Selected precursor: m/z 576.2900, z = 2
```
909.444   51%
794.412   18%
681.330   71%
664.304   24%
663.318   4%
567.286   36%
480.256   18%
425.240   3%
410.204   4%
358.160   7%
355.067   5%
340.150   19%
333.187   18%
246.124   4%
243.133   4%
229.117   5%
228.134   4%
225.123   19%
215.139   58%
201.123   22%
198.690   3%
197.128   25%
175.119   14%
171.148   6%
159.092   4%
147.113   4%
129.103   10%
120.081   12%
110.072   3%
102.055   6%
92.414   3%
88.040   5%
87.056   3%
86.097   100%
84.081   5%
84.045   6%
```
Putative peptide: ELDINSFGTR (99%)
Molecular formula: C49H78N14O18
Theoretical neutral mass: 1150.5619 Da
Mass error: +3.1 ppm
Residues whose order the peaks leave open: E1-L2, G8-T9
Matched peaks:
```
909.444   51% y8
794.412   18% y7
681.330   71% y6
664.304   24% y6-NH3
663.318   4% y6-H2O
567.286   36% y5
480.256   18% y4
425.240   3% none
410.204   4% none
358.160   7% b3
355.067   5% none
340.150   19% b3-H2O
333.187   18% y3
246.124   4% none
243.133   4% b2
229.117   5% internal LD
228.134   4% internal IN
225.123   19% b2-H2O
215.139   58% a2
201.123   22% internal LD-CO
198.690   3% none
197.128   25% none
175.119   14% y1
171.148   6% none
159.092   4% none
147.113   4% none
129.103   10% none
120.081   12% F immonium
110.072   3% none
102.055   6% a1
92.414   3% none
88.040   5% D immonium
87.056   3% N immonium
86.097   100% L/I immonium
84.081   5% none
84.045   6% E-H2O immonium
```

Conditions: In terms of species, the sample is from Saccharomyces cerevisiae. Sample details: strain: BY4741; material: cells; genotype: ARD1-protein A tagged; treatment: bait Ard1p (NatA); extract: IgG affinity purification of translating ribosomes (sel-TRAP). Cleavage enzyme: trypsin. These are HCD spectra acquired on Q Exactive.